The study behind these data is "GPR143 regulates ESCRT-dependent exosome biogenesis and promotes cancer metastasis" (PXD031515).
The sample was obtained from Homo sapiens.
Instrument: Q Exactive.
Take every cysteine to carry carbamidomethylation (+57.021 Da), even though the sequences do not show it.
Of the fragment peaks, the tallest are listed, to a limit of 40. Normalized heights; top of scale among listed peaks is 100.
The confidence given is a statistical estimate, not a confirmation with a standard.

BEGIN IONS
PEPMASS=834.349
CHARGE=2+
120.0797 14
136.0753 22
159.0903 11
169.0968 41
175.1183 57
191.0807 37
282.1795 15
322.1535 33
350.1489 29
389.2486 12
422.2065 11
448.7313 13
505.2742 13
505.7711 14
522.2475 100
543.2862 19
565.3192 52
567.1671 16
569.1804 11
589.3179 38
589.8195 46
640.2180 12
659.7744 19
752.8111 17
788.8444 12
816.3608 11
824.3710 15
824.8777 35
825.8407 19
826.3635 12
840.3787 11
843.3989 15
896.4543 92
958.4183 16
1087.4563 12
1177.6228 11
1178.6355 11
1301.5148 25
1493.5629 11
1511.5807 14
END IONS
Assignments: 136.0753 -> imm Y, 159.0903 -> imm W, 175.1183 -> y1+, 322.1535 -> a2+, 350.1489 -> b2+, 422.2065 -> y6++, 522.2475 -> y8++, 565.3192 -> y4+, 659.7744 -> y10++, 752.8111 -> y11++, 825.8407 -> precursor-NH3++, 843.3989 -> y6+, 1301.5148 -> y10-NH3+, 1493.5629 -> b11+
Putative peptide: YWCDAEYDAYRR, 0.99
Chemical formula: C74H98N20O23S
Intensity explained: 43%
Cleavages seen: 6 of 11
Observed mass: 1666.683 Da
Order not fixed by the main ion series: C3-D4, A5-E6, Y7-D8, A9-R11